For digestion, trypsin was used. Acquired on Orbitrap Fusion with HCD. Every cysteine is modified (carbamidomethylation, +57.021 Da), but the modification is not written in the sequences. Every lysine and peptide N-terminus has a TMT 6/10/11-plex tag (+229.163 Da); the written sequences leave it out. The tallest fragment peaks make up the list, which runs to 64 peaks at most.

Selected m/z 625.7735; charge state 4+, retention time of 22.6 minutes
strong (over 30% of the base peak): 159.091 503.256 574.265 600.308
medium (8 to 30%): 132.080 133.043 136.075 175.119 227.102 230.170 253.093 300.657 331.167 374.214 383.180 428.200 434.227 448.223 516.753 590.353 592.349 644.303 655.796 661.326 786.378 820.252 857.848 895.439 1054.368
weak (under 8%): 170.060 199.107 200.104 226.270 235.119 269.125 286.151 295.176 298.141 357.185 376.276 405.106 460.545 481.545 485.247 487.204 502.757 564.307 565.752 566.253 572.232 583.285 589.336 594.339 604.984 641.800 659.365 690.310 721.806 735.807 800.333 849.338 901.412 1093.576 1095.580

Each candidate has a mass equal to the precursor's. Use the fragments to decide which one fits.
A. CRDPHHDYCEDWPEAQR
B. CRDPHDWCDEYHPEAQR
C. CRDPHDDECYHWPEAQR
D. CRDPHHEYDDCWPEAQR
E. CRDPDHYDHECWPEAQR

Option A: CRDPHHDYCEDWPEAQR.

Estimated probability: 0.99
Fragment ions: imm. C(cam) at 133.043; imm. Y at 136.075; imm. W at 159.091; y1 at 175.119; internal PE-CO at 199.107; internal AQ at 200.104; internal PE at 227.102; cleaved tag at 230.170; internal PH at 235.119; internal HD at 253.093; y2-NH3 at 286.151; internal PEA at 298.141; y5^2 at 300.657; b3^2 at 331.167; y3-NH3 at 357.185; y3 at 374.214; b7^3 at 383.180; internal CED at 405.106; b5^2 at 448.223; y4-H2O at 485.247; internal DPHH at 487.204; y4 at 503.256; b6^2 at 516.753; b7-NH3^2 at 565.752; b7-NH3^2 13C at 566.253; b11^3 at 572.232; b7^2 at 574.265; y5-NH3 at 583.285; y5 at 600.308; b3-NH3 at 644.303; b8^2 at 655.796; b3 at 661.326; b9^2 at 735.807; b10^2 at 800.333; b11-NH3^2 at 849.338; b11^2 at 857.848; b5 at 895.439; y7 at 901.412